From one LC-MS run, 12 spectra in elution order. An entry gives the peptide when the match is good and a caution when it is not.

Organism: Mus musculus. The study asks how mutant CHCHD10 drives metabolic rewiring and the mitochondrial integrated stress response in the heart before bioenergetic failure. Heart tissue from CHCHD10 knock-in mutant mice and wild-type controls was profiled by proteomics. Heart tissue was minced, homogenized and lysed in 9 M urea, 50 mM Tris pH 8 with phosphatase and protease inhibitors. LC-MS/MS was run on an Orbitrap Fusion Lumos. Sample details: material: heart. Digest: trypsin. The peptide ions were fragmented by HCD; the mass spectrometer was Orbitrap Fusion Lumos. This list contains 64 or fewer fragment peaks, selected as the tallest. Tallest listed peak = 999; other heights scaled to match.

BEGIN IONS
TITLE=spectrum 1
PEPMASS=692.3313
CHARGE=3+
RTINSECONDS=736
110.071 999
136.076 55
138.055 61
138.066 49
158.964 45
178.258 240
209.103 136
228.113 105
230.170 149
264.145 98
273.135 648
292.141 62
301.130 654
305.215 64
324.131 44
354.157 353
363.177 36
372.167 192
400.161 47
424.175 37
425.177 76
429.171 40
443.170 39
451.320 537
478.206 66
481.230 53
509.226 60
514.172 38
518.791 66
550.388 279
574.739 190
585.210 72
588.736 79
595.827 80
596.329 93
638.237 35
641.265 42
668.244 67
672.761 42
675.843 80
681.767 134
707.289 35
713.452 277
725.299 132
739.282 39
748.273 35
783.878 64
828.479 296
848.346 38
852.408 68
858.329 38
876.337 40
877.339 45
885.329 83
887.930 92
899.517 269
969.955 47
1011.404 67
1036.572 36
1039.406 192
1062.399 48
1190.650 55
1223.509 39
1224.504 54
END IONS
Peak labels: 110.071 = H immonium | 301.130 = b2 | 273.135 = a2 | 451.320 = y1 | 354.157 = b3-H2O | 828.479 = y4 | 550.388 = y2 | 713.452 = y3 | 899.517 = y5 | 372.167 = b3 | 1039.406 = b9 | 209.103 = int. AH | 681.767 = b12^2+ | 725.299 = b6 | 596.329 = y8^2+ isotope | 887.930 = y13^2+ | 885.329 = b7 | 595.827 = y8^2+ | 675.843 = y9^2+ | 588.736 = b10^2+ | 425.177 = int. AHTD | 852.408 = y12^2+ | 1011.404 = a9 | 518.791 = y6^2+ | 478.206 = int. PGHAD | 305.215 = tag ion | 783.878 = y11^2+ | 292.141 = int. PGH | 509.226 = b4 | 1190.650 = y8 | 136.076 = Y immonium | 481.230 = a4 | 324.131 = int. HAD | 672.761 = b12-H2O^2+ | 641.265 = int. PGHADY | 443.170 = b7^2+ | 514.172 = int. HTDC[Carbamidomethyl] | 363.177 = int. PGHA | 1036.572 = y6 | 707.289 = b6-H2O
Top candidate: HYAHTDC[Carbamidomethyl]PGHADYVK[TMTpro] (0.99)
PTMs: carbamidomethylation on C7 and a TMTpro tag on K15 | Molecular formula: C85[13C]7H132N24[15N]2O27S | Bond coverage: 11 of 14 | Protein: Elongation factor Tu, mitochondrial (Tufm, Q8BFR5) | Residues the ladder does not order: H1-Y2, T5-D6, P8-G9

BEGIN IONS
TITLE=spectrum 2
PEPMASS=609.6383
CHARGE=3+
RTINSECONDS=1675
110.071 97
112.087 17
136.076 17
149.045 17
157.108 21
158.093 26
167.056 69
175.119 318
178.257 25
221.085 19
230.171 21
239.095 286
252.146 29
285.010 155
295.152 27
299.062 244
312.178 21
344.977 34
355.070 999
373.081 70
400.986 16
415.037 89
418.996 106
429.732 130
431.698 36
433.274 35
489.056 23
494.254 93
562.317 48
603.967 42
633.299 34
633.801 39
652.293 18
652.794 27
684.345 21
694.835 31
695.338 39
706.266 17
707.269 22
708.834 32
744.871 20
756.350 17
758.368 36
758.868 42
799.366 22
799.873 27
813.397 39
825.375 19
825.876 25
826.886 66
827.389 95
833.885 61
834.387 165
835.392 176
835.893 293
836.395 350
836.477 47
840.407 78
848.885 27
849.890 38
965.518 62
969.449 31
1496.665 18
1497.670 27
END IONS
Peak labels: 175.119 = y1 | 110.071 = H immonium | 494.254 = y9^2+ | 840.407 = b4 | 562.317 = b2 | 836.477 = y8 | 603.967 = prec-NH3^3+ | 633.801 = y11^2+ isotope | 433.274 = b1 | 633.299 = y11^2+ | 295.152 = y2-NH3 | 158.093 = y1-NH3 | 312.178 = y2 | 157.108 = y1-H2O | 112.087 = R-NH3 immonium | 136.076 = Y immonium
Top candidate: [TMTpro]-QEYDEAGPSIVHR plus a sodium ion in place of a proton (+21.982 Da), site not determined (0.90)

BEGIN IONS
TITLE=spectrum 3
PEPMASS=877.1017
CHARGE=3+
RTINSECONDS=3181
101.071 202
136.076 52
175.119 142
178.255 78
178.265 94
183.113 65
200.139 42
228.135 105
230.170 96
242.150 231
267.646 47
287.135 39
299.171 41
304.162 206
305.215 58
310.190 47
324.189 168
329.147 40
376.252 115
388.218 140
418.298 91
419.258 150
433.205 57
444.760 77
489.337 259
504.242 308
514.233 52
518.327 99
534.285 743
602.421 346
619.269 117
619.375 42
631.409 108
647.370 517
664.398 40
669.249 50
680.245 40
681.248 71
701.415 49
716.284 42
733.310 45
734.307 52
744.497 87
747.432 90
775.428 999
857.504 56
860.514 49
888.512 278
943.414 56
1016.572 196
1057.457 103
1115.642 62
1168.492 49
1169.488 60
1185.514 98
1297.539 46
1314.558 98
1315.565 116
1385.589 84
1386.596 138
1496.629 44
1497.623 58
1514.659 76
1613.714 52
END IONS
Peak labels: 775.428 = b4 | 534.285 = b2 | 647.370 = b3 | 504.242 = y4 | 888.512 = b5 | 242.150 = int. LQ | 304.162 = y2 | 101.071 = Q immonium | 1016.572 = b6 | 419.258 = b1 | 175.119 = y1 | 619.269 = y5 | 228.135 = int. QV | 747.432 = a4 | 1115.642 = b7 | 1169.488 = y10-H2O isotope | 1497.623 = y13-NH3 | 305.215 = tag ion | 433.205 = y3 | 943.414 = y8 | 1613.714 = y14 | 1168.492 = y10-H2O | 860.514 = a5 | 1297.539 = y11-H2O | 733.310 = y6 | 1496.629 = y13-H2O | 619.375 = a3 | 200.139 = int. QV-CO | 716.284 = y6-NH3 | 299.171 = int. VQA | 329.147 = int. QAE | 287.135 = y2-NH3
Top candidate: [TMTpro]-NDLQLQVQAEQDN[Ammonia-loss]LNDAEER (0.25); [TMTpro]-NDLQLQVQAEQ[Ammonia-loss]DNLNDAEER (0.10)

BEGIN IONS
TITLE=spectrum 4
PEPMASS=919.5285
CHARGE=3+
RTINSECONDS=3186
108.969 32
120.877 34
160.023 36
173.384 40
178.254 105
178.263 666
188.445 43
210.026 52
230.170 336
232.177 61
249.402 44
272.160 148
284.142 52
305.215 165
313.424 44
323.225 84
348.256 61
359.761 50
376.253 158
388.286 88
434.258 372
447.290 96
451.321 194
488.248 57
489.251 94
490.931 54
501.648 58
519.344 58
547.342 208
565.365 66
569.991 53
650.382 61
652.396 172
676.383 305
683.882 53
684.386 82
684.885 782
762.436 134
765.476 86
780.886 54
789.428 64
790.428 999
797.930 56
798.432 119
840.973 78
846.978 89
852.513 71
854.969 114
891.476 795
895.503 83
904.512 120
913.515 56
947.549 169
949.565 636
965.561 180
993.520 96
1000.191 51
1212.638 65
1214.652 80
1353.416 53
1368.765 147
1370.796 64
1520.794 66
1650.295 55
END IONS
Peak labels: 790.428 = int. K[TMTpro]EDP[Oxidation] | 684.885 = b8^2+ | 949.565 = y6 | 451.321 = y1 | 652.396 = y3 | 305.215 = tag ion | 376.253 = b1 | 1368.765 = b8 | 904.512 = b12^2+ | 798.432 = b10^2+ | 854.969 = b11^2+ | 447.290 = b2 | 765.476 = y4 | 895.503 = b12-H2O^2+ | 852.513 = y5 | 565.365 = y2 | 789.428 = b10-H2O^2+ | 1370.796 = y10-H2O | 348.256 = a1
Top candidate: [TMTpro]-AASGTK[TMTpro]EDP[Oxidation]NLVPSISNK[TMTpro] (0.55); [TMTpro]-AASGTK[TMTpro]EDPNLVP[Oxidation]SISNK[TMTpro] (0.15)

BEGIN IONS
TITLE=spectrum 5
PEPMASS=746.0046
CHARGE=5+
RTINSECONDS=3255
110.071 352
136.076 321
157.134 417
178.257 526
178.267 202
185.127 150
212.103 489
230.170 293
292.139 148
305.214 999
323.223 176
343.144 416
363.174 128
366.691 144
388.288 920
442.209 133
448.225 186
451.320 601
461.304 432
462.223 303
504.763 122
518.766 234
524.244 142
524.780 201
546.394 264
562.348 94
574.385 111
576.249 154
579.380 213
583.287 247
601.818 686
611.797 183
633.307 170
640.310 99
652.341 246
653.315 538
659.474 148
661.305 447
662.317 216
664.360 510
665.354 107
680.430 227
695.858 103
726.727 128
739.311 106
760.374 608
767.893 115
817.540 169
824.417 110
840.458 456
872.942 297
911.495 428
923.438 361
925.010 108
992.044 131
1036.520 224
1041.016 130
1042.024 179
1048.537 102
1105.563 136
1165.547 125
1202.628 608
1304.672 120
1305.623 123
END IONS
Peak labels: 305.214 = tag ion | 601.818 = y8^2+ | 760.374 = b7 | 1202.628 = y8 | 451.320 = y1 | 653.315 = b12-H2O^2+ | 212.103 = int. PN | 840.458 = y4 | 661.305 = b6 | 911.495 = y5 | 157.134 = a2 | 343.144 = int. PNM | 923.438 = b8 | 110.071 = H immonium | 136.076 = Y immonium | 462.223 = b8^2+ | 872.942 = y13^2+ | 546.394 = int. LK[TMTpro] | 583.287 = b10^2+ | 652.341 = y9^2+ | 518.766 = b9^2+ | 680.430 = y3 | 1036.520 = b9 | 662.317 = b12^2+ | 579.380 = y2 | 524.780 = y6^2+ | 611.797 = b11^2+ | 633.307 = a6 | 185.127 = b2 | 292.139 = int. PGH | 659.474 = int. LLK[TMTpro] | 524.244 = b5 | 442.209 = int. PNMV | 1305.623 = b12-H2O | 824.417 = y12^2+ | 640.310 = int. PNMVTP | 562.348 = y2-NH3
Top candidate: ALSDHHVYLEGTLLK[TMTpro]PNMVTPGHAC[Carbamidomethyl]TQK[TMTpro] (0.99)
PTMs: a TMTpro tag on K15, carbamidomethylation on C25 and a TMTpro tag on K28 | Molecular formula: C152[13C]14H267N41[15N]4O47S2 | Bond coverage: 19 of 27 | Residues the ladder does not order: A1-L2, S3-H5, L13-K15, N17-V19, P21-G22

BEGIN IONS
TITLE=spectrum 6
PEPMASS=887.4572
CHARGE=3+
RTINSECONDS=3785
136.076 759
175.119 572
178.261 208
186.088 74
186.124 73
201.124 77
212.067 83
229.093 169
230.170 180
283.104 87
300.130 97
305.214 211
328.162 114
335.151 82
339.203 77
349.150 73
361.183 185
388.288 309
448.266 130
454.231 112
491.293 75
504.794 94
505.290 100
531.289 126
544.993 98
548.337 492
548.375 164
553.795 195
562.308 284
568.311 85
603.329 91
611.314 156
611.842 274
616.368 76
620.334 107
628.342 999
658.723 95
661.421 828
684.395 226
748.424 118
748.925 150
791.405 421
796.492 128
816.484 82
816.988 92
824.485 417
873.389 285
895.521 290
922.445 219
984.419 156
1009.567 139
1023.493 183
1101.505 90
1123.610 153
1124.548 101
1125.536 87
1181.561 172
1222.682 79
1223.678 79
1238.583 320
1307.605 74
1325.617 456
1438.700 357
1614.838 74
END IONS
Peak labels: 628.342 = y6 | 661.421 = b3 | 136.076 = Y immonium | 175.119 = y1 | 548.337 = b2 | 1325.617 = y13 | 791.405 = y7 | 824.485 = b4 | 1438.700 = y14 | 1238.583 = y12 | 895.521 = b5 | 562.308 = b7^2+ | 611.842 = b8^2+ | 922.445 = y8 | 305.214 = tag ion | 553.795 = b7-NH3^2+ | 361.183 = y3 | 1023.493 = y9 | 1181.561 = y11 | 229.093 = int. NN | 611.314 = y6-NH3 | 1123.610 = b7 | 1009.567 = b6 | 448.266 = b5^2+ | 796.492 = a4 | 531.289 = y5 | 328.162 = int. NNV | 454.231 = int. PGIAD | 1124.548 = y10 | 505.290 = b6^2+ | 300.130 = int. ANN | 603.329 = b8-NH3^2+ | 1223.678 = b8 isotope | 1222.682 = b8 | 339.203 = int. PGIA | 201.124 = int. LS | 186.088 = int. AN | 1307.605 = y13-H2O | 349.150 = int. YAN
Top candidate: K[TMTpro]DLYANNVLSGGTTMYPGIADR (0.90)
PTMs: a TMTpro tag on K1 | Molecular formula: C110[13C]7H187N29[15N]2O37S | Bond coverage: 18 of 21 | Residues the ladder does not order: K1-D2, G18-I19, A20-D21

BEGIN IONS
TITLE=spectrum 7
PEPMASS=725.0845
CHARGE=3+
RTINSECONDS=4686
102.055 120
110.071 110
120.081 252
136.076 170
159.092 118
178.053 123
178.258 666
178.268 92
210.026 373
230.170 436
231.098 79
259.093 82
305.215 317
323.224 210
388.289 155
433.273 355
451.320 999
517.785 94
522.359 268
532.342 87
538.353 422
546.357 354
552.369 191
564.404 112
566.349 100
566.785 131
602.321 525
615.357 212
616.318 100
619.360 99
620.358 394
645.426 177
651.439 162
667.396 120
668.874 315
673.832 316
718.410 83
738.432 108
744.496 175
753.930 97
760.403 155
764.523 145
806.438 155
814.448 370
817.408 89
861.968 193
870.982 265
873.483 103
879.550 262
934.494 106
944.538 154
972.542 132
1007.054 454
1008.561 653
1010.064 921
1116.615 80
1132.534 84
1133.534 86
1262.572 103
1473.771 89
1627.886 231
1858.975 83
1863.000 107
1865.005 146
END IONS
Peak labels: -
Top candidate: no peptide assigned

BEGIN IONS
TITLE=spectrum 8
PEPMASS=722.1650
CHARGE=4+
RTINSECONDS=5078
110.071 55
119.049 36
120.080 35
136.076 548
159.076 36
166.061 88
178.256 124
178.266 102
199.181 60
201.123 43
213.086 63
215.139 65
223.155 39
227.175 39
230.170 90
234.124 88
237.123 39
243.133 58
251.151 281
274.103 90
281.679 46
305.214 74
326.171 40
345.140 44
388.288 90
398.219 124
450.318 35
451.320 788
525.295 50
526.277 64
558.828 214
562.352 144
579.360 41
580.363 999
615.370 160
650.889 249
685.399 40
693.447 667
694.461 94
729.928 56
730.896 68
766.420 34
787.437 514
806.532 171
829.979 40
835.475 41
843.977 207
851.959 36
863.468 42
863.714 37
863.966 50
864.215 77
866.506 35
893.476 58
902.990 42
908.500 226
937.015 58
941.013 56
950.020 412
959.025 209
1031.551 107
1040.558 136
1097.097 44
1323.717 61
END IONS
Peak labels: 580.363 = y2 | 451.320 = y1 | 693.447 = y3 | 136.076 = Y immonium | 787.437 = b13^2+ | 950.020 = b16-H2O^2+ | 251.151 = b2 | 650.889 = b10^2+ | 908.500 = b15^2+ | 558.828 = b8^2+ | 959.025 = b16^2+ | 843.977 = b14^2+ | 806.532 = y4 | 615.370 = b9^2+ | 562.352 = y2-H2O | 1040.558 = b17^2+ | 398.219 = b3 | 1031.551 = b17-H2O^2+ | 274.103 = int. SAD | 305.214 = tag ion | 215.139 = int. IE-CO | 526.277 = b5 | 199.181 = int. LL-CO | 243.133 = int. IE | 729.928 = b12^2+ | 110.071 = H immonium | 525.295 = b13^3+ | 281.679 = y2-H2O^2+ | 345.140 = int. ASAD | 1097.097 = b18^2+ | 685.399 = b11-H2O^2+ | 223.155 = a2 | 227.175 = int. LL | 159.076 = int. TG | 120.080 = F immonium
Top candidate: IHFGATGK[TMTpro]LASADIETYLLEK[TMTpro] (0.99)
PTMs: a TMTpro tag on K8 and a TMTpro tag on K21 | Molecular formula: C120[13C]14H215N27[15N]4O38 | Bond coverage: 15 of 20 | Residues the ladder does not order: I1-H2, G4-A5, T6-K8, S11-A12

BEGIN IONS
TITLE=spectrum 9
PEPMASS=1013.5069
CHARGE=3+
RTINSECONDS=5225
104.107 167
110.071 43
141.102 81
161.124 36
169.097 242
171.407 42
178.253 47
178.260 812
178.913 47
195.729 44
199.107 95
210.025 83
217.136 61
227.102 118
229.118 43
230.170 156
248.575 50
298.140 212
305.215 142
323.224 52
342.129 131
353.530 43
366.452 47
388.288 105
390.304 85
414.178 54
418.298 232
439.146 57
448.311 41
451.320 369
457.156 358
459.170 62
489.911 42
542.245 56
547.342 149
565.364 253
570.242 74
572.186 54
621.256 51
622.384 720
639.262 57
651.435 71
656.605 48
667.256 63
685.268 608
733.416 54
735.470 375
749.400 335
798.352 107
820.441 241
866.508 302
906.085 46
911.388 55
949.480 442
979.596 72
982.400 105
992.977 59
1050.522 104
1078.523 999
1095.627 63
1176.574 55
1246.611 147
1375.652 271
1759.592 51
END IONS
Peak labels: 1078.523 = b7 | 622.384 = y3 | 685.268 = int. PEDDLD | 949.480 = b6 | 735.470 = y4 | 451.320 = y1 | 457.156 = int. PEDD | 749.400 = b4 | 866.508 = y5 | 1375.652 = b10 | 565.364 = y2 | 169.097 = int. PA | 820.441 = b5 | 418.298 = b1 | 298.140 = int. EPA | 547.342 = b2 | 1246.611 = b9 | 305.215 = tag ion | 342.129 = int. PED | 227.102 = int. EP | 1050.522 = a7 | 199.107 = int. EP-CO | 390.304 = a1 | 141.102 = int. PA-CO | 570.242 = int. PEDDL | 979.596 = y6 | 459.170 = int. DDLD | 639.262 = int. PAEPED | 229.118 = int. DL
Top candidate: [TMTpro]-IESDAQ[Deamidated]EPAEPEDDLDIMLGNK[TMTpro] (0.99)
PTMs: a TMTpro tag on the N-terminus, deamidation on Q6 and a TMTpro tag on K22 | Molecular formula: C117[13C]14H210N26[15N]4O49S | Bond coverage: 14 of 21 | Protein: Eukaryotic translation initiation factor 2 subunit 2 (Eif2s2, Q99L45) | Residues the ladder does not order: S3-D4, P8-A9, P11-D16

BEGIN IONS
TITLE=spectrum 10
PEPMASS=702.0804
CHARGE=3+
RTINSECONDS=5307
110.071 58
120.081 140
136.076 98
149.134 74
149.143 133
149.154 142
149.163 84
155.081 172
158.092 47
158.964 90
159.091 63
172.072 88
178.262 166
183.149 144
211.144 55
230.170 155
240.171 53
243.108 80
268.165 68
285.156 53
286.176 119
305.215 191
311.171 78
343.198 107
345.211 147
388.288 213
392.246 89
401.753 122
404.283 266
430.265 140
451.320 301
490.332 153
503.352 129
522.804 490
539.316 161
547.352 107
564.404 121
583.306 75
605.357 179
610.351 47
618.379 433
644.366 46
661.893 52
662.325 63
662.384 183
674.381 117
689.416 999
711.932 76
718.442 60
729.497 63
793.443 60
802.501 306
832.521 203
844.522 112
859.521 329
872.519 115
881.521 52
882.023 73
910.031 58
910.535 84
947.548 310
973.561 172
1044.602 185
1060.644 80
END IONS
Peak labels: 689.416 = b4 | 618.379 = b3 | 859.521 = b6 | 947.548 = y7 | 802.501 = b5 | 404.283 = b1 | 832.521 = y6 | 305.215 = tag ion | 1044.602 = b8 | 662.384 = int. DGK[TMTpro]G | 605.357 = int. DGK[TMTpro] | 155.081 = int. GP | 973.561 = b7 | 490.332 = int. GK[TMTpro] | 183.149 = int. PI-CO | 503.352 = b2 | 286.176 = y3 | 872.519 = b12-H2O^2+ | 547.352 = int. GK[TMTpro]G | 343.198 = y4 | 172.072 = int. GN | 910.535 = b13^2+ isotope | 243.108 = int. GNA | 882.023 = b12^2+ isotope | 268.165 = y3-H2O | 718.442 = int. IDGK[TMTpro] | 910.031 = b13^2+ | 211.144 = int. PI | 285.156 = int. LGN | 881.521 = b12^2+
Top candidate: [TMTpro]-VVDALGNAIDGK[TMTpro]GPIG (0.99)
PTMs: a TMTpro tag on the N-terminus and a TMTpro tag on K12 | Molecular formula: C81[13C]14H160N20[15N]4O28 | Bond coverage: 12 of 15 | Protein: ATP synthase F(1) complex subunit alpha, mitochondrial (Atp5f1a, Q03265) | Specificity: one end was not made by the enzyme | Residues the ladder does not order: G11-K12, P14-G16

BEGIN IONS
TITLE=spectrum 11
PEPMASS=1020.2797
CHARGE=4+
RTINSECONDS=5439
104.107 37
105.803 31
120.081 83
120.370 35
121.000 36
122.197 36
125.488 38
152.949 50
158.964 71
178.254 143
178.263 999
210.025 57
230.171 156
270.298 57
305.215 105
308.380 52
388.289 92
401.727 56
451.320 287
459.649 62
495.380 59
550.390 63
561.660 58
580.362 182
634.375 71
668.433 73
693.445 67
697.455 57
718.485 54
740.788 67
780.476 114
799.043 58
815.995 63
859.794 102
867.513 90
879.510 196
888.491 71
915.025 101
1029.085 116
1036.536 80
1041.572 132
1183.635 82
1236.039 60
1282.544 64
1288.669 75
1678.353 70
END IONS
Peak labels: 451.320 = y1 | 879.510 = b9^2+ | 580.362 = y2 | 1041.572 = y7 | 1029.085 = b12^2+ | 780.476 = y4 | 305.215 = tag ion | 915.025 = b10^2+ | 867.513 = y5 | 120.081 = F immonium | 1183.635 = y9 | 1288.669 = b16^2+ | 668.433 = b6^2+ | 693.445 = y3
Top candidate: DIK[TMTpro]EK[TMTpro]LC[Carbamidomethyl]YVALDFENEM[Oxidation]ATAASSSSLEK[TMTpro] (0.90)
PTMs: a TMTpro tag on K3, a TMTpro tag on K5, carbamidomethylation on C7, oxidation on M17 and a TMTpro tag on K28 | Molecular formula: C159[13C]21H292N36[15N]6O59S2 | Bond coverage: 12 of 27 | Residues the ladder does not order: D1-L6, C7-V9, L11-D12, F13-E16, M17-T19

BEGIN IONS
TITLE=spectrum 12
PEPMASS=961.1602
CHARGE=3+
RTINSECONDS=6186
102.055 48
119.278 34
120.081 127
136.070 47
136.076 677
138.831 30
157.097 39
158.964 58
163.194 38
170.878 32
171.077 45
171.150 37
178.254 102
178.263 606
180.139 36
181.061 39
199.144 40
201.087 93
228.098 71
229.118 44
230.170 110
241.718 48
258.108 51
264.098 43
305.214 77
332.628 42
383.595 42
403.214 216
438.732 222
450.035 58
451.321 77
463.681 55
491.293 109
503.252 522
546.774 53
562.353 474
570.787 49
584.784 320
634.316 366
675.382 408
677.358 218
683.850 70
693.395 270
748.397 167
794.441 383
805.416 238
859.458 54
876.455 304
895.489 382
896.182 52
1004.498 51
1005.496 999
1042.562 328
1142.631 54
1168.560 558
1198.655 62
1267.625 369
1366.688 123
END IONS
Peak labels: 1005.496 = b7 | 136.076 = Y immonium | 1168.560 = b8 | 562.353 = y2 | 675.382 = y3-H2O | 794.441 = y4 | 895.489 = y5 | 1267.625 = b9 | 1042.562 = y6 | 876.455 = b6 | 693.395 = y3 | 805.416 = b5 | 677.358 = b3 | 748.397 = b4 | 120.081 = F immonium | 1366.688 = b10 | 491.293 = b1 | 201.087 = int. EA | 451.321 = y1 | 305.214 = tag ion | 1198.655 = y8 | 258.108 = int. GEA | 102.055 = E immonium | 229.118 = int. VE | 199.144 = int. VV | 157.097 = int. GV | 171.150 = int. VV-CO
Top candidate: [TMTpro]-WGEAGAEYVVESTGVFTTME[Dehydrated]K[TMTpro] (0.90)
PTMs: a TMTpro tag on the N-terminus, dehydration on E20 and a TMTpro tag on K21 | Molecular formula: C118[13C]14H199N25[15N]4O40S | Bond coverage: 16 of 20 | Residues the ladder does not order: G2-E3, E11-T13, G14-V15